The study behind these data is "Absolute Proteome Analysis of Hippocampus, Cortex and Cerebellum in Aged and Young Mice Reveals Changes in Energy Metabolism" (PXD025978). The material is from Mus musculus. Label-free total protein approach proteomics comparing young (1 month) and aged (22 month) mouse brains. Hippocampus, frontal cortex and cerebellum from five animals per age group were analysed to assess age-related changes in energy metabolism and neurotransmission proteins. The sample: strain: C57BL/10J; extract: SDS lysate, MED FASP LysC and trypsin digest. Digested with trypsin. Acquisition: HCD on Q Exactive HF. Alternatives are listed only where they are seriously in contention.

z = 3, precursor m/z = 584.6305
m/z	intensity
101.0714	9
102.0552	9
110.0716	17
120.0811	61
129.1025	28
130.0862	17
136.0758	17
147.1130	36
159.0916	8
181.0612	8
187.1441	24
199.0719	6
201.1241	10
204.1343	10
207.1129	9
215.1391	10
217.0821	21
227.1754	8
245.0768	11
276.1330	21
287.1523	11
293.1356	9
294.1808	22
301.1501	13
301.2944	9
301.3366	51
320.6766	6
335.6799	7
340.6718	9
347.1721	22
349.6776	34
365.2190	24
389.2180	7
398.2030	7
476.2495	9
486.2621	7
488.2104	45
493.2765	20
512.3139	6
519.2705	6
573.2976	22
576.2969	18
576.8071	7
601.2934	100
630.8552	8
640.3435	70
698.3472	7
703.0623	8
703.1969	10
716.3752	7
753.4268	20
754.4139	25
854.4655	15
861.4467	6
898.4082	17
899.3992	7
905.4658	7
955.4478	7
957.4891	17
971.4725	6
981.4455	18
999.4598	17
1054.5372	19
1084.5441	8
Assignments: Imm-Q = 101.07, Imm-E = 102.06, Imm-F = 120.08, y1-H2O = 129.10, y1-NH3 = 130.09, y1 = 147.11, int(TI-CO) = 187.14, int(TI) = 215.14, a2 = 217.08, b2 = 245.08, int(FQ) = 276.13, y2 = 294.18, b5^2+ = 301.15, y5^2+ = 320.68, b6-H2O^2+ = 340.67, int(FQA) = 347.17, b6^2+ = 349.68, y3 = 365.22, int(IFQ) = 389.22, b7^2+ = 398.20, y4-NH3 = 476.25, b4 = 488.21, y4 = 493.28, a5 = 573.30, y10^2+ = 576.30, b5 = 601.29, y5 = 640.34, b6 = 698.35, y6 = 753.43, y13^2+ = 754.41, b8 = 898.41, y8 = 957.49, b9-H2O = 981.45, b9 = 999.46, y9 = 1054.54
Best match: DESRLPPCTIFQAFK
Match confidence: 0.99
Molecular formula: C79H122N20O23S; Calculated monoisotopic mass: 1750.8712 Da; Precursor error: -0.9 ppm; Explained intensity: 73%; Bond coverage: 12 of 14; Protein: Nitric oxide synthase 1 (Nos1, Q9Z0J4); Measured neutral mass: 1750.870 Da